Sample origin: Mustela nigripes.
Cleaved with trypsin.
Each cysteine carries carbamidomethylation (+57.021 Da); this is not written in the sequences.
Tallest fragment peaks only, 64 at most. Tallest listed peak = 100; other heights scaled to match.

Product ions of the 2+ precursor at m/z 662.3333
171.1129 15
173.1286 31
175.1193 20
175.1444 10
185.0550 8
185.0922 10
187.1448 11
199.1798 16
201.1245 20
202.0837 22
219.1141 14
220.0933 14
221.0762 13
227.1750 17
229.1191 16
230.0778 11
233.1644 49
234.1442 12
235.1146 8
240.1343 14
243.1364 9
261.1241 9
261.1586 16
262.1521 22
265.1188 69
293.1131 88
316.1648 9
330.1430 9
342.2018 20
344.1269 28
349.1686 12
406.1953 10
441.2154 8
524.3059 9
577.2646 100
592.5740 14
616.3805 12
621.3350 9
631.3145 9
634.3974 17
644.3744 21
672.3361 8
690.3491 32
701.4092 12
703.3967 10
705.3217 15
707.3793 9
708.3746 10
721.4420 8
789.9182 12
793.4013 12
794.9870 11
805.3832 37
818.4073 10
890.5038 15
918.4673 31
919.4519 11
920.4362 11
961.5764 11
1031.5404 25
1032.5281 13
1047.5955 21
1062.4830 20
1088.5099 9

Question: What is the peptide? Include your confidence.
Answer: YELLDLPMDSK (0.90)

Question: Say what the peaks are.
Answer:
y2 234.1442
a2 265.1188
b2 293.1131
int. LLD 342.2018
int. PMD 344.1269
y3 349.1686
b3 406.1953
y5 577.2646
y6-H2O 672.3361
y6 690.3491
y7 805.3832
y8 918.4673
y9 1031.5404

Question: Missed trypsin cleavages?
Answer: It has none.

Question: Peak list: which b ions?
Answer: b2 and b3.

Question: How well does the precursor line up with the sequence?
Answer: The calculated value is m/z 662.3287, and the resulting error is +7.0 ppm.